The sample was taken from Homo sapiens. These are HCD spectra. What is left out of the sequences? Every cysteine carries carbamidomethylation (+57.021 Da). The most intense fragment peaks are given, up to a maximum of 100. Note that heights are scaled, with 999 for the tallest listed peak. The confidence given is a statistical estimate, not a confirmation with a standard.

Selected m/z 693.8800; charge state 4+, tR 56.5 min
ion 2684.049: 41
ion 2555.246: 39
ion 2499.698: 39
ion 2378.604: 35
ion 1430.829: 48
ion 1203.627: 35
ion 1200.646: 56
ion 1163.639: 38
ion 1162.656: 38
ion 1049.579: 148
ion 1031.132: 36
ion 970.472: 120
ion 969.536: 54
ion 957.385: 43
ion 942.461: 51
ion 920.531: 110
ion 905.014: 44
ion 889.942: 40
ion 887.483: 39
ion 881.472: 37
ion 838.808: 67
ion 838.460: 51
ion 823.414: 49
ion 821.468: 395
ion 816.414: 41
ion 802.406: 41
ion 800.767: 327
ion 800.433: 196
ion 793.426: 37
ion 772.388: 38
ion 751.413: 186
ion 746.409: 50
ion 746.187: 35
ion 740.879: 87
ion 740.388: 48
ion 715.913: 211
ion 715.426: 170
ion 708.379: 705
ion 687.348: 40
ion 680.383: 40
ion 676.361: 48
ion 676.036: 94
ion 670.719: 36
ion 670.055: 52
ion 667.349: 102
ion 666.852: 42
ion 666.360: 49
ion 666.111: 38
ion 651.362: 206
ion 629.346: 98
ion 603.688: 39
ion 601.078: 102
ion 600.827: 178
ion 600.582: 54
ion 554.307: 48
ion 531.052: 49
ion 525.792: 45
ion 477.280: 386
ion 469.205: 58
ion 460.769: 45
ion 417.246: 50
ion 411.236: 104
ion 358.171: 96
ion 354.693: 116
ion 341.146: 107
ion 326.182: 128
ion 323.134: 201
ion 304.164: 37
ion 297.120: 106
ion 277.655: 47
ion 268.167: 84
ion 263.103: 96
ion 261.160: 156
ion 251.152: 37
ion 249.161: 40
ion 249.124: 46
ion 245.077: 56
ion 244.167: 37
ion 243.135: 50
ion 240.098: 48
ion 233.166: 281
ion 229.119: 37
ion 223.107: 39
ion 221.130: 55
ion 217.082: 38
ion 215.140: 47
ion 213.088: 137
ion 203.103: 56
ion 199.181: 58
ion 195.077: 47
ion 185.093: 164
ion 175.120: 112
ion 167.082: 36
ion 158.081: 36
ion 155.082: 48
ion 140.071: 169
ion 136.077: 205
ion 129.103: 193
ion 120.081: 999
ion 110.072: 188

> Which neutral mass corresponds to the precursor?
Subtract 1.00728 from the m/z and multiply the result by 4: 2771.491 Da.

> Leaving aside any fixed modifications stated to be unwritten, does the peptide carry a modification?
No, none to report.

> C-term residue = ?
R (arginine).

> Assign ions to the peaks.
y1 +R: 175.120
y2 +E: 304.164
y3 +L: 417.246
y4 +H: 554.307
y4++: 277.655
y5 +P: 651.362
y5++: 326.182
y6 +G: 708.379
y6++: 354.693
y7 +L: 821.468
y7++: 411.236
y8 +V: 920.531
y8++: 460.769
y9 +E: 1049.579
y10 +L: 1162.656
y13++ +PGL: 715.426
y13+++: 477.280
y18+++: 670.055
y20+++ +DE: 751.413
y21+++ +F: 800.433
b2 +LF: 261.160
b13-H2O++: 740.388
b13-NH3++: 740.879
a2: 233.166
int. PG: 155.082
int. LE-CO: 215.140
int. DE-CO: 217.082
int. EV: 229.119
int. LE: 243.135
int. DE: 245.077
int. LH: 251.152
int. FD: 263.103
int. PGL: 268.167
H immonium: 110.072
F immonium: 120.081
y21+++ isotope: 800.767

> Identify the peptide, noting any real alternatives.
LFIFDEAEKLHPGLLEVLGPHLER
Chance of being right: 0.99

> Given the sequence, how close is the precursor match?
The mass error is -3.7 ppm, as the calculated m/z is 693.8825.